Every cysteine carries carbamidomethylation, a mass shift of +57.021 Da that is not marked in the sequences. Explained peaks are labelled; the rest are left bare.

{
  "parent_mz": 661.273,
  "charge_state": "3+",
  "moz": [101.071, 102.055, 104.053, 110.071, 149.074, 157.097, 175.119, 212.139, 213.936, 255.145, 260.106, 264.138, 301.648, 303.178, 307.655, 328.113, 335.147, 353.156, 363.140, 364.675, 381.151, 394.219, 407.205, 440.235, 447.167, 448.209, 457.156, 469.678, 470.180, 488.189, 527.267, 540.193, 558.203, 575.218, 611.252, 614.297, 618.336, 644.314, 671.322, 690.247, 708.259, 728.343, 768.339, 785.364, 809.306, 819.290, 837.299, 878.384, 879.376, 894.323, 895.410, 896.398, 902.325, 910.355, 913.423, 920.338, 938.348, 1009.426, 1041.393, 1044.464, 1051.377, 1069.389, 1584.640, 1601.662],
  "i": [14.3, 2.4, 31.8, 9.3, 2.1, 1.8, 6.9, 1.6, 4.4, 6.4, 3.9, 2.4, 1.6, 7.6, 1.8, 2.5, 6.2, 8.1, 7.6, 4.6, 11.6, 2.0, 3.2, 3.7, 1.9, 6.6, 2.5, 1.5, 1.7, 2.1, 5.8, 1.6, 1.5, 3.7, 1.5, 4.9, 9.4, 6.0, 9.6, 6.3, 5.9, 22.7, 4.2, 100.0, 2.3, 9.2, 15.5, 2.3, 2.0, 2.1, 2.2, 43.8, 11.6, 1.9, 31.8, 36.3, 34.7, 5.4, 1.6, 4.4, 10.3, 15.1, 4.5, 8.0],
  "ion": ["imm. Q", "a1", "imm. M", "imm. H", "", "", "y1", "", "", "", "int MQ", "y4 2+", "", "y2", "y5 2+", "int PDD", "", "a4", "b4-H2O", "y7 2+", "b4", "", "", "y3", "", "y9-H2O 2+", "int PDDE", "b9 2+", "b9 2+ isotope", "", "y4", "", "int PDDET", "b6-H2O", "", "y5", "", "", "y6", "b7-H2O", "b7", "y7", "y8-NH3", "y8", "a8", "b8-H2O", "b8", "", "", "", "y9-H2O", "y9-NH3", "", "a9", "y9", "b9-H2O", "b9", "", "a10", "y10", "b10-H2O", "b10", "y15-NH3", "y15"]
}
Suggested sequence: EGGHPDDETMQGGGSSHQR 99%
Explained intensity: 87% | Bonds covered: 13 of 18 | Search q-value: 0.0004

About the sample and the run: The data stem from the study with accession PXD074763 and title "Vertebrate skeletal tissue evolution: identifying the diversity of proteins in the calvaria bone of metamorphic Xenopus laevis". The specimen is from Xenopus laevis. Stage NF60 calvaria cleaned with collagenase/trypsin and dried, chondroitinase-treated, then extracted sequentially with 4 M guanidine (E1) and 0.5 M EDTA (E2). SP3 cleanup and trypsin digestion, reversed-phase nanoLC on UltiMate 3000 with Q Exactive HF-X, HCD. Conditions of this sample: material: calvaria bone (frontoparietal); time: stage NF60 (metamorphic tadpole). Proteins were digested with trypsin. Instrument for these spectra: Q Exactive HF-X. These are deconvoluted peaks, so an ion of higher charge, the precursor included, can appear at its 1+ m/z.